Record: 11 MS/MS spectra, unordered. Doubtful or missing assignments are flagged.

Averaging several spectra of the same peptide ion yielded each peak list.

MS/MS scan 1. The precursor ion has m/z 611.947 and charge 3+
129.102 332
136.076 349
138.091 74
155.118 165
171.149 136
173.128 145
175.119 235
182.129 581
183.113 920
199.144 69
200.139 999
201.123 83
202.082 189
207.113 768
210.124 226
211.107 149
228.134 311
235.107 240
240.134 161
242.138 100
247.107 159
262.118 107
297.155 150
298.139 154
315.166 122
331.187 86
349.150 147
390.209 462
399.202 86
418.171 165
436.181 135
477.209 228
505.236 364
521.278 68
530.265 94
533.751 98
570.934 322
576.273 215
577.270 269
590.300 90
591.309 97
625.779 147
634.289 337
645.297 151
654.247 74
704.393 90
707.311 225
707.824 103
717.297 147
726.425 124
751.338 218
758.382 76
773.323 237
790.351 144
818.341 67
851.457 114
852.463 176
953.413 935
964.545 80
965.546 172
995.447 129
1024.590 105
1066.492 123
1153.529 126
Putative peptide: QVSFNS(cam)IYMMADSGAR (strong)
Source protein: DNA-directed RNA polymerase subunit beta' (rpoC, P0A8T7); Protein's organism: Escherichia coli
Peak annotations:
175.119,y1+ +R
390.209,y4+ +SGA
505.236,y5+ +D
707.311,y7+ +MA
228.134,b2+ +QV
315.166,b3+ +S
576.273,b5+ +FN
751.338,y13-H2O++
210.124,b2-H2O+
211.107,b2-NH3+
297.155,b3-H2O+
298.139,b3-NH3+
200.139,a2+
349.150,SFN internal
136.076,Imm-Y

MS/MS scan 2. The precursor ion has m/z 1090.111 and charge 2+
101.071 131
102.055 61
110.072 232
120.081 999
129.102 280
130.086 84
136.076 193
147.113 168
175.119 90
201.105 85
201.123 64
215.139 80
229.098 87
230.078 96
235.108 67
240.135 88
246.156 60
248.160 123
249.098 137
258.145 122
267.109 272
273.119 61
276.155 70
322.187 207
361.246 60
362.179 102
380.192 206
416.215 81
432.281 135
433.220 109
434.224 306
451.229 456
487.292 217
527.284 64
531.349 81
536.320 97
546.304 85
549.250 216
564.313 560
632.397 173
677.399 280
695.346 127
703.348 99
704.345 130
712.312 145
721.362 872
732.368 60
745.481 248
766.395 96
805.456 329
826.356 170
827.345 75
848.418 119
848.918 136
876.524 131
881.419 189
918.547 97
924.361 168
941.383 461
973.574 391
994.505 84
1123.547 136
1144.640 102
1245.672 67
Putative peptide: EHLAILQLTGNPM(ox)LTVALTK (very strong)
Source protein: Selenocysteine-specific elongation factor (selB, P14081); Protein's organism: Escherichia coli
Peak annotations:
147.113,y1+ +K
248.160,y2+ +T
361.246,y3+ +L
432.281,y4+ +A
531.349,y5+ +V
632.397,y6+ +T
745.481,y7+ +L
267.109,b2+ +EH
380.192,b3+ +L
451.229,b4+ +A
564.313,b5+ +I
677.399,b6+ +L
805.456,b7+ +Q
918.547,b8+ +L
129.102,y1-H2O+
130.086,y1-NH3+
249.098,b2-H2O+
362.179,b3-H2O+
433.220,b4-H2O+
546.304,b5-H2O+
102.055,a1+
536.320,a5+
273.119,TGN internal
322.187,HLA internal
101.071,Imm-Q
110.072,Imm-H

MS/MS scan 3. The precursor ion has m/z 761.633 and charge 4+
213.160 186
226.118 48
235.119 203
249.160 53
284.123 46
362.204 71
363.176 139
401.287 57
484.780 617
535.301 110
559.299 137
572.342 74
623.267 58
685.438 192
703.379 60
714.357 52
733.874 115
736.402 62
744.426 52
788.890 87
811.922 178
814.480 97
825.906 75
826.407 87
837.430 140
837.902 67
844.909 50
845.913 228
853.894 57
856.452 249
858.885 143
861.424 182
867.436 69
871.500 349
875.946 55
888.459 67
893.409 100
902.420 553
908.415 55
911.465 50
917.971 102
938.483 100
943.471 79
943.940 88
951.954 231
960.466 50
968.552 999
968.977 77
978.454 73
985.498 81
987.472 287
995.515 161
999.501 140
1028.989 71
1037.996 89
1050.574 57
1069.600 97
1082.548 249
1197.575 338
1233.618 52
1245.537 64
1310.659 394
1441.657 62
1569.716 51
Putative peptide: PHGAPVPENFR(cit)LEEDDVATPGEGQVLLR (moderate); else PHGAPVPEN(deam)FRLEEDDVATPGEGQVLLR (very weak)
Same sequence; the site is what is uncertain.
Source protein: NADPH-dependent curcumin reductase (curA, P76113); Protein's organism: Escherichia coli
Peak annotations under the best match:
401.287,y3+ +LLR
685.438,y6+ +GQV
814.480,y7+ +E
871.500,y8+ +G
968.552,y9+ +P
484.780,y9++
1069.600,y10+ +T
535.301,y10++
999.501,y18++
235.119,b2+ +PH
363.176,b4+ +GA
559.299,b6+ +PV
714.357,b13-H2O++
943.940,b17-NH3++
226.118,GAP internal
284.123,PGE internal

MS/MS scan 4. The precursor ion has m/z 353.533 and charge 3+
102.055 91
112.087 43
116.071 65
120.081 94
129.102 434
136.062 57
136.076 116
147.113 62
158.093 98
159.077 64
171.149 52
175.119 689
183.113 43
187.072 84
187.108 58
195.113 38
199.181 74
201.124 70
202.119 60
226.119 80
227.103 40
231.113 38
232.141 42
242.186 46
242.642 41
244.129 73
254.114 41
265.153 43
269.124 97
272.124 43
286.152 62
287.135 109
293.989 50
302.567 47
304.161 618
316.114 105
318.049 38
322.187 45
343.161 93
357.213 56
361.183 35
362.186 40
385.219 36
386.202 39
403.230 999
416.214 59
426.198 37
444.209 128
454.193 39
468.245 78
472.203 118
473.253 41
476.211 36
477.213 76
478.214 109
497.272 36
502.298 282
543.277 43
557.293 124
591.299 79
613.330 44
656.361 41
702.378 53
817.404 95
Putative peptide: IKDAEVVER (very strong)
Peak annotations:
175.119,y1+ +R
304.161,y2+ +E
403.230,y3+ +V
202.119,y3++
502.298,y4+ +V
702.378,y6+ +AE
817.404,y7+ +D
473.253,y8++ +K
242.186,b2+ +IK
357.213,b3+ +D
557.293,b5+ +AE
656.361,b6+ +V
158.093,y1-NH3+
286.152,y2-H2O+
287.135,y2-NH3+
385.219,y3-H2O+
386.202,y3-NH3+
613.330,y5-H2O+
159.077,DA-CO internal
187.072,DA internal
244.129,KD internal
316.114,DAE internal
444.209,KDAE internal
102.055,Imm-E
112.087,Imm-R-NH3

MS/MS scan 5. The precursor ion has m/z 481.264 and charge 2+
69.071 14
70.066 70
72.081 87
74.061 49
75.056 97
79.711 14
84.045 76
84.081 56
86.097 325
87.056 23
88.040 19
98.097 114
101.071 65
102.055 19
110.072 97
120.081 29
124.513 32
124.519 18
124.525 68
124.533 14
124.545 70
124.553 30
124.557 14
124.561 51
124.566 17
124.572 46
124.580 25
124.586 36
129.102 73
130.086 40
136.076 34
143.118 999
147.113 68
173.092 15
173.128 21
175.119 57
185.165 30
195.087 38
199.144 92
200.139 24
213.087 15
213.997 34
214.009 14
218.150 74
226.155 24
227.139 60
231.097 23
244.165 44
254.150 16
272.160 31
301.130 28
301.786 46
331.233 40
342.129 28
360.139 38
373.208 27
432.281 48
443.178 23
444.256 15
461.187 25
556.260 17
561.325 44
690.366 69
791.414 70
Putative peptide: (cam)-ITEETLAK (very strong)
Source protein: Glucose-6-phosphate isomerase (pgi, P0A6T1); Protein's organism: Escherichia coli
Peak annotations:
147.113,y1+ +K
218.150,y2+ +A
331.233,y3+ +L
432.281,y4+ +T
561.325,y5+ +E
690.366,y6+ +E
791.414,y7+ +T
272.160,b2+ +(cam)-IT
129.102,y1-H2O+
130.086,y1-NH3+
200.139,y2-H2O+
254.150,b2-H2O+
143.118,a1+
244.165,a2+
373.208,a3+
213.087,TE-H2O internal
231.097,TE internal
342.129,TEE-H2O internal
360.139,TEE internal
461.187,TEET internal
74.061,Imm-T
84.045,Imm-E-H2O
84.081,Imm-K-NH3
86.097,Imm-L/I
102.055,Imm-E

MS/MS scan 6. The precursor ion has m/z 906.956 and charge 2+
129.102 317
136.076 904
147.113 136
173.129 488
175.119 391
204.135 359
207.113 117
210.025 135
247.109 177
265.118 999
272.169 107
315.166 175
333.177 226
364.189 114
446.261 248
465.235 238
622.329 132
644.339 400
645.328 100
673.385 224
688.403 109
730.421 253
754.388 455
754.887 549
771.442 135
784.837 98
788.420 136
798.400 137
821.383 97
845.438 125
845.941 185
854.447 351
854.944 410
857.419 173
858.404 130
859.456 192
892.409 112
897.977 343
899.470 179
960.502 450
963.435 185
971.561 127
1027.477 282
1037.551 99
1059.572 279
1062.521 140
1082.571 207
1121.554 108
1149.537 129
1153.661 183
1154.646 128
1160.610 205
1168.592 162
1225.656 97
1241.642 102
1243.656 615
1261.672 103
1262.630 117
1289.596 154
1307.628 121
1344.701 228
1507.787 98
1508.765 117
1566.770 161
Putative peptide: SLYM(cam)TTVTADNILEGK (very strong)
Source protein: Galactofuranose-binding protein YtfQ (ytfQ, P39325); Protein's organism: Escherichia coli
Peak annotations:
147.113,y1+ +K
204.135,y2+ +G
333.177,y3+ +E
446.261,y4+ +L
673.385,y6+ +NI
788.420,y7+ +D
859.456,y8+ +A
960.502,y9+ +T
1059.572,y10+ +V
1160.610,y11+ +T
1261.672,y12+ +T
364.189,b3+ +SLY
129.102,y1-H2O+
315.166,y3-H2O+
1243.656,y12-H2O+
622.329,y12-H2O++
854.447,y15-H2O++
173.129,a2+
136.076,Imm-Y
854.944,y15-H2O++ isotope

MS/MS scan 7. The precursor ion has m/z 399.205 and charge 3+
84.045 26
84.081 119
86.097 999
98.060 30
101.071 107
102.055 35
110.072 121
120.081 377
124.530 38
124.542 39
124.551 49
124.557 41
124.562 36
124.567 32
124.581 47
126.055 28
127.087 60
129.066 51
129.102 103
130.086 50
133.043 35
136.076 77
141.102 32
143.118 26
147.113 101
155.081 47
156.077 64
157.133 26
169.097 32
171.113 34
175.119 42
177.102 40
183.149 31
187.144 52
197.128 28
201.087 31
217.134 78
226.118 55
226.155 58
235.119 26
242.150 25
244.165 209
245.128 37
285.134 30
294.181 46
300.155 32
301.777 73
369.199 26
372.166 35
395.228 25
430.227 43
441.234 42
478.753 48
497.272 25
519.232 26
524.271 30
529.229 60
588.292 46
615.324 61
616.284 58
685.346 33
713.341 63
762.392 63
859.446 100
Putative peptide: EAVPAGFETFK (very strong)
Source protein: Cytosol non-specific dipeptidase (pepD, P15288); Protein's organism: Escherichia coli
Peak annotations:
147.113,y1+ +K
294.181,y2+ +F
395.228,y3+ +T
524.271,y4+ +E
201.087,b2+ +EA
300.155,b3+ +V
129.102,y1-H2O+
130.086,y1-NH3+
102.055,a1+
84.045,Imm-E-H2O
84.081,Imm-K-NH3
120.081,Imm-F

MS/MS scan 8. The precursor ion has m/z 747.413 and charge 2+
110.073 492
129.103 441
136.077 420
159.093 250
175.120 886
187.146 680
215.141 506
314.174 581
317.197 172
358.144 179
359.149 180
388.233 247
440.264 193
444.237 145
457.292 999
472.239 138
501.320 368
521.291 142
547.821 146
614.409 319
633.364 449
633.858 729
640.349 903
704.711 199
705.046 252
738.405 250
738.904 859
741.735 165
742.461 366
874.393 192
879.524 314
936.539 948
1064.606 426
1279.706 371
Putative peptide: TLSQQGHQLLAAAR (moderate); else TLSQQGHQILAAAR (very weak)
Peak annotations under the best match:
175.120,y1+ +R
317.197,y3+ +AA
388.233,y4+ +A
501.320,y5+ +L
614.409,y6+ +L
742.461,y7+ +Q
879.524,y8+ +H
440.264,y8++
936.539,y9+ +G
1064.606,y10+ +Q
1279.706,y12+ +SQ
640.349,y12++
215.141,b2+ +TL
187.146,a2+
738.405,p-H2O++
738.904,p-NH3++
110.073,Imm-H

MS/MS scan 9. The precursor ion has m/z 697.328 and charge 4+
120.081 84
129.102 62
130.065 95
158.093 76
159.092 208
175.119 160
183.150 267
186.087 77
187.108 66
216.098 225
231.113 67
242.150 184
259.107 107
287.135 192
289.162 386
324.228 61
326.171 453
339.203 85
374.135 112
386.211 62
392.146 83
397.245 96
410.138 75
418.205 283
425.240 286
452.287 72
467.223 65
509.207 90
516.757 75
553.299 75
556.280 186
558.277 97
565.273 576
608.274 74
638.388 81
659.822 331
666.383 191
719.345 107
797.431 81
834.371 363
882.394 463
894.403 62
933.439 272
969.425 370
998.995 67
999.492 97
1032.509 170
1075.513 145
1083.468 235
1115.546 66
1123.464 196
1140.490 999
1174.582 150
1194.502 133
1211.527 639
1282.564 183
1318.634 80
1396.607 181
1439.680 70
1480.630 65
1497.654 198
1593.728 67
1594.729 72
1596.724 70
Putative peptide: AGIPLDVM(ox)YDVVTNAAGNSWMFENR (very strong)
Source protein: L-threonate dehydrogenase (ltnD, Q46888); Protein's organism: Escherichia coli
Peak annotations:
175.119,y1+ +R
289.162,y2+ +N
418.205,y3+ +E
565.273,y4+ +F
882.394,y6+ +WM
969.425,y7+ +S
1083.468,y8+ +N
1140.490,y9+ +G
1211.527,y10+ +A
1282.564,y11+ +A
1396.607,y12+ +N
1497.654,y13+ +T
1596.724,y14+ +V
242.150,b3+ +AGI
339.203,b4+ +P
452.287,b5+ +L
666.383,b7+ +DV
158.093,y1-NH3+
1123.464,y9-NH3+
1194.502,y10-NH3+
1480.630,y13-NH3+
638.388,a7+
186.087,NA internal
216.098,TN internal
259.107,GNS internal
287.135,TNA internal
324.228,IPL internal
326.171,PLD internal
425.240,PLDV internal
120.081,Imm-F
159.092,Imm-W

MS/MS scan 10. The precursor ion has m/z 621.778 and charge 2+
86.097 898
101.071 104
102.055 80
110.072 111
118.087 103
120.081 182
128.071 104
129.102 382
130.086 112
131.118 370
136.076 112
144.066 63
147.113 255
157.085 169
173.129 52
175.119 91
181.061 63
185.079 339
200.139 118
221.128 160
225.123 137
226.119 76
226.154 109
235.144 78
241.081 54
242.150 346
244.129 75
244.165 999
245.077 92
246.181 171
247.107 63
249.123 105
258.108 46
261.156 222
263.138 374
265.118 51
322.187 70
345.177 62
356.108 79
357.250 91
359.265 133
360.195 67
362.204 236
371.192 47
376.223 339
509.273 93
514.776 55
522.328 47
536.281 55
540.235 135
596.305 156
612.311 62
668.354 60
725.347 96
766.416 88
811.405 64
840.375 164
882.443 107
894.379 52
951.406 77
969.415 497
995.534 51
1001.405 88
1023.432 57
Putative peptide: LQE(diox)DESFTNK (very strong)
Source protein: Cysteine synthase A (cysK, P0ABK5); Protein's organism: Escherichia coli
Peak annotations:
147.113,y1+ +K
261.156,y2+ +N
362.204,y3+ +T
509.273,y4+ +F
596.305,y5+ +S
725.347,y6+ +E
840.375,y7+ +D
1001.405,y8+ +E(diox)
242.150,b2+ +LQ
129.102,y1-H2O+
130.086,y1-NH3+
244.129,y2-NH3+
345.177,y3-NH3+
225.123,b2-NH3+
86.097,Imm-L/I
101.071,Imm-Q
102.055,Imm-E
120.081,Imm-F

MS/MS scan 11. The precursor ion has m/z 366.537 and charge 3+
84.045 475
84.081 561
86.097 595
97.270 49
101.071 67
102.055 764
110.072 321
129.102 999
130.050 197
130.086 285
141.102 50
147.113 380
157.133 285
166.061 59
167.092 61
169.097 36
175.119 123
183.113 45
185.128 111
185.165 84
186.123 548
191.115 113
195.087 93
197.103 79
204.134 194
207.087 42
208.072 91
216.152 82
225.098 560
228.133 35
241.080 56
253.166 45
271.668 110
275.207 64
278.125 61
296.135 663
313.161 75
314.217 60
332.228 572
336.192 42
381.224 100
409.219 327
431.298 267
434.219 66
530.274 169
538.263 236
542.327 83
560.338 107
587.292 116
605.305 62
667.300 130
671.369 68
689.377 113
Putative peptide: SHAIEQ(deam)VGKK (very strong)
Source protein: Ketol-acid reductoisomerase (NADP(+)) (ilvC, P05793); Protein's organism: Escherichia coli
Peak annotations:
147.113,y1+ +K
275.207,y2+ +K
332.228,y3+ +G
431.298,y4+ +V
216.152,y4++
560.338,y5+ +Q(deam)
689.377,y6+ +E
225.098,b2+ +SH
296.135,b3+ +A
409.219,b4+ +I
538.263,b5+ +E
667.300,b6+ +Q(deam)
129.102,y1-H2O+
130.086,y1-NH3+
314.217,y3-H2O+
671.369,y6-H2O+
336.192,y6-H2O++
207.087,b2-H2O+
278.125,b3-H2O+
197.103,a2+
381.224,a4+
157.133,AI-CO internal
185.128,AI internal
186.123,GK internal
84.045,Imm-E-H2O
84.081,Imm-K-NH3
86.097,Imm-L/I
102.055,Imm-E
110.072,Imm-H

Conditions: The sample was sourced from Escherichia coli. Tandem mass spectra were obtained by HCD.